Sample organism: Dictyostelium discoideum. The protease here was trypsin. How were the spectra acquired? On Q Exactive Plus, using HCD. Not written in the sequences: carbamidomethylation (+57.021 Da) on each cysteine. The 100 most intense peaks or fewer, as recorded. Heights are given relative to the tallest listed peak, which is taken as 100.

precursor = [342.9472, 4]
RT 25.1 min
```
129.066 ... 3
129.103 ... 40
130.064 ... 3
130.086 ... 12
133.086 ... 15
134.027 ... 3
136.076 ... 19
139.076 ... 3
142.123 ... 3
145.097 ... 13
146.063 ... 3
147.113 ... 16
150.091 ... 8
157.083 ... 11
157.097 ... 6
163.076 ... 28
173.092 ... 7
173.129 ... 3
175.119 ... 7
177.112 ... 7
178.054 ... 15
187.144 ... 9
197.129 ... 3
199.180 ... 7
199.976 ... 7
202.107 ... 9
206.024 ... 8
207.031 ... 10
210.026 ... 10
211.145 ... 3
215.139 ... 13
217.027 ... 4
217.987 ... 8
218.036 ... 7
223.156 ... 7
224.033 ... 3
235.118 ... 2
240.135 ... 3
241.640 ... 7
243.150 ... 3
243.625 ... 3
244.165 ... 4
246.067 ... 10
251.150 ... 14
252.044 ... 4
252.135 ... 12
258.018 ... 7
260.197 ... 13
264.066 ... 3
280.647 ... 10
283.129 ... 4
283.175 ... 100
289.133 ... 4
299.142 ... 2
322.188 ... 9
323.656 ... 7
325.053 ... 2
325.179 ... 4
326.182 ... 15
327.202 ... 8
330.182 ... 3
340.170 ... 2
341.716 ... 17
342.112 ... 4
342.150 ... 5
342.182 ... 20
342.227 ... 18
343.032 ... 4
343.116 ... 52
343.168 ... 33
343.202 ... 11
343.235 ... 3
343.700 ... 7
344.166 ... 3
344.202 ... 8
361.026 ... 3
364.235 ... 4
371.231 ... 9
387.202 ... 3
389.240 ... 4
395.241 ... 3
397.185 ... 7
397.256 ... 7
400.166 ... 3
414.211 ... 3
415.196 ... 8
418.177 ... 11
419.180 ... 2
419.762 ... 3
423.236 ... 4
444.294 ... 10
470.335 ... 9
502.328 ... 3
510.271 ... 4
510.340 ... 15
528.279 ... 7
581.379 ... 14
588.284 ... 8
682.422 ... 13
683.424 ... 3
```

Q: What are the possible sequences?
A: CKELGVTALHIK, 0.99

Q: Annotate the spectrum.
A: 129.103 y1-H2O+, 130.086 y1-NH3+, 147.113 y1+, 260.197 y2+, 289.133 b2+, 397.256 y3+, 400.166 b3-H2O+, 418.177 b3+, 419.180 b3+ M+1, 419.762 y8++, 510.340 y4+, 581.379 y5+, 588.284 b5+, 682.422 y6+, 683.424 y6+ M+1

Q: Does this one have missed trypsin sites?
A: 1, after K2.

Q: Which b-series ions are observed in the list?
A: b2, b3 and b5.

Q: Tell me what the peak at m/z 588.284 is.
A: The annotation at m/z 588.284 is b5+, which stands for the first 5 residues (CKELG), charge 1+.